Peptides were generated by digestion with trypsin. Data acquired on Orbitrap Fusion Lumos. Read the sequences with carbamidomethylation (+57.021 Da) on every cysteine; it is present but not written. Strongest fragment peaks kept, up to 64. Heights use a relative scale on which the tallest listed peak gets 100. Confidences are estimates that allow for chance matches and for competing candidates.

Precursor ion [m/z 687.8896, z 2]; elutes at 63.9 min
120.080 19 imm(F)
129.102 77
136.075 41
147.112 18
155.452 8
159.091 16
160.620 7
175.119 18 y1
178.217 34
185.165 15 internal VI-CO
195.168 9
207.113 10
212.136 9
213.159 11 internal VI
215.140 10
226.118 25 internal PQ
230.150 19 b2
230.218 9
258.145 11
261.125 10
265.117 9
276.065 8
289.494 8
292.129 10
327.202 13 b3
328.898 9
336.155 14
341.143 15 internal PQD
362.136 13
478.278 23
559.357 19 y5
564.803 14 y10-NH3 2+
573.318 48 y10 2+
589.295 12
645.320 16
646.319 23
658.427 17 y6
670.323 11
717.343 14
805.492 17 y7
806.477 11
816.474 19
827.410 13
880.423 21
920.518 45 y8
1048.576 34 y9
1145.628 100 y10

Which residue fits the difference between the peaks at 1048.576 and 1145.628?
The interval measures 97.052 and matches proline (P), residue mass 97.053.

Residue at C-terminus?
The residue is arginine (R).

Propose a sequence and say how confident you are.
TKPQDFVILASR, probability 99%